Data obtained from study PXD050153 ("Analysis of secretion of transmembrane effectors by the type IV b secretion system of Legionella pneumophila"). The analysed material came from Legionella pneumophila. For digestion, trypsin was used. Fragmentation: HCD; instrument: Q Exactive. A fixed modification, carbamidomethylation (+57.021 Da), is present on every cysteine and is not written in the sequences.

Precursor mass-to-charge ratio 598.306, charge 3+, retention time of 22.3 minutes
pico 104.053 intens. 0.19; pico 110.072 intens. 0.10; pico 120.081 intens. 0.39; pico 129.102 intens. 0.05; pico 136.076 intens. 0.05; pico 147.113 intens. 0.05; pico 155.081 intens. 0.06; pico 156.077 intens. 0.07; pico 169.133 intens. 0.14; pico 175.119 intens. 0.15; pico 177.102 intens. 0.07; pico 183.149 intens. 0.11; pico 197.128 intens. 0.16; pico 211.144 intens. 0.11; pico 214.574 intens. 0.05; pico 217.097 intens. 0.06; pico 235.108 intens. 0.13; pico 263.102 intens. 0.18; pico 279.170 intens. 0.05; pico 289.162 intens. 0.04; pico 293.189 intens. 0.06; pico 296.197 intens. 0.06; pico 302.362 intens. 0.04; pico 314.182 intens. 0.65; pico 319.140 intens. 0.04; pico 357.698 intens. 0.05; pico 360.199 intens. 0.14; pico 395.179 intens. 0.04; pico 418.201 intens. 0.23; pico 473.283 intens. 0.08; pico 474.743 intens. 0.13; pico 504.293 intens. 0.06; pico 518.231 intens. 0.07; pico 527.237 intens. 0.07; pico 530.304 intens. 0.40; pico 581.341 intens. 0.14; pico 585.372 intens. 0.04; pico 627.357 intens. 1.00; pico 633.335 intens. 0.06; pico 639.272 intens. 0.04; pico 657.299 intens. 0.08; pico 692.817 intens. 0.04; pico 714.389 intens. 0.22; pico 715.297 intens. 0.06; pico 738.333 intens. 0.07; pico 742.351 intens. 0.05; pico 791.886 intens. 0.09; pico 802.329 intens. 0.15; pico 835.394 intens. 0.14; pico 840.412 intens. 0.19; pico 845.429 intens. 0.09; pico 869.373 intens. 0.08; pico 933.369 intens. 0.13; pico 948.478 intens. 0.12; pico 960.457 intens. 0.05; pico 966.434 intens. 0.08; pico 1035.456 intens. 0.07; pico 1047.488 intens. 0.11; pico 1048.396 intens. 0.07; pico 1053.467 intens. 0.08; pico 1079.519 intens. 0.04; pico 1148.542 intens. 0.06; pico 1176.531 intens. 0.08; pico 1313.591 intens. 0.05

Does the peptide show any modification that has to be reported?
No, none.

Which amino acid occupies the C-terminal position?
Residue: arginine (R).

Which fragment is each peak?
y1 +R at 175.12, y2 +N at 289.16, y3 +A at 360.20, y4 +L at 473.28, y5 +G at 530.30, y6 +P at 627.36, y6(2+) at 314.18, y7 +S at 714.39, y7(2+) at 357.70, y8 +M at 845.43, y9 +D at 960.46, y10 +S at 1047.49, y11 +E at 1176.53, y12 +H at 1313.59, y12(2+) at 657.30, y13(2+) +A at 692.82, y14(2+) +V at 742.35, y15(2+) +V at 791.89, y16(2+) +P at 840.41, b2 +IP at 211.14, b9 at 948.48, b9(2+) at 474.74, b10 +M at 1079.52, b11-H2O at 1148.54, a2 at 183.15, internal-PG at 155.08, internal-PV-CO at 169.13, internal-PV at 197.13, internal-PVV at 296.20, internal-PVVAH at 504.29, internal-PVVAHE at 633.34, immonium M at 104.05, immonium H at 110.07

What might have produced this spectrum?
IPVVAHESDMSPGLANR
Est. probability: 99%

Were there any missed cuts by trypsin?
No missed sites.

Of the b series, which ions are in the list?
b2, b9 and b10.

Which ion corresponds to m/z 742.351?
The identity of the m/z 742.351 peak is y14(2+): the last 14 residues (VAHESDMSPGLANR), charge 2+.